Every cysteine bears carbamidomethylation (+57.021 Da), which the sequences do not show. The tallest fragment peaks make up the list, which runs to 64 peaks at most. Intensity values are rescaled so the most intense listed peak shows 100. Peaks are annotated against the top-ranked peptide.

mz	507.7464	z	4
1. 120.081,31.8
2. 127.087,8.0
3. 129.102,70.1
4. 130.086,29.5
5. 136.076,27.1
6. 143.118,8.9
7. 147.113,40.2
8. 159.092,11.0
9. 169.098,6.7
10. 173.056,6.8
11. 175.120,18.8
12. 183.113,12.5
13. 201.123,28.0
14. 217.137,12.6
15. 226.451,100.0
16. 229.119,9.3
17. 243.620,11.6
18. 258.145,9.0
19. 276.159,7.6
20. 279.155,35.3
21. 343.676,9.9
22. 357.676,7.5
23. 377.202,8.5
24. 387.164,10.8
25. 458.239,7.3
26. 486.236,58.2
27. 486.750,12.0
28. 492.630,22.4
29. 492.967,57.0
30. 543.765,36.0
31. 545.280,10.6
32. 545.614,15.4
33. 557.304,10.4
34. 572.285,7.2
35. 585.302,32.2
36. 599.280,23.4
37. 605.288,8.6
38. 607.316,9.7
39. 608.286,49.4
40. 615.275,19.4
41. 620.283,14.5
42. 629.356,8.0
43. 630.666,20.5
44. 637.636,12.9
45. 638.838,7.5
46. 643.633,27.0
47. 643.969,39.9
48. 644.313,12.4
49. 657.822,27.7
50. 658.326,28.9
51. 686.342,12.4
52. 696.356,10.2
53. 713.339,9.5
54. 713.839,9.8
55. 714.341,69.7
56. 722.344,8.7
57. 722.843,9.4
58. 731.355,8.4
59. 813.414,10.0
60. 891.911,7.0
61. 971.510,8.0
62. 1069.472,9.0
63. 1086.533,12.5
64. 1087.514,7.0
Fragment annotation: 120.081 (F immonium) | 129.102 (y1-H2O) | 130.086 (y1-NH3) | 136.076 (Y immonium) | 147.113 (y1) | 201.123 (internal VE-CO) | 229.119 (internal VE) | 243.620 (b4++) | 258.145 (y2-H2O) | 276.159 (y2) | 357.676 (b6++) | 377.202 (y3) | 387.164 (internal DRD) | 458.239 (a4) | 486.236 (b4) | 543.765 (y8++) | 557.304 (a5) | 585.302 (b5) | 599.280 (y9-H2O++) | 605.288 (y14+++) | 608.286 (y9++) | 643.633 (y15+++) | 643.969 (y15+++ isotope) | 657.822 (y10++) | 658.326 (y10++ isotope) | 696.356 (y5) | 713.339 (y11-H2O++) | 713.839 (y11-NH3++) | 714.341 (b6) | 722.344 (y11++) | 722.843 (y11++ isotope) | 813.414 (b7) | 971.510 (y7) | 1086.533 (y8)
Peptide: VDRDVEVEDFQRYTEK
Certainty: confident, 99%
Elemental formula: C87H134N24O32 | Explained intensity: 61% | Cleavages seen: 12 of 15 | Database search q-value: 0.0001 | Protein's organism: Homo sapiens | Measured neutral mass: 2026.956 Da

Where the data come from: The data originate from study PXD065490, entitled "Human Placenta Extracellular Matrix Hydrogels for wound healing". Material from Homo sapiens was analysed. Sample conditions: material: decellularized placental extracellular matrix. The digesting enzyme was trypsin. Acquisition instrument: Orbitrap Exploris 480.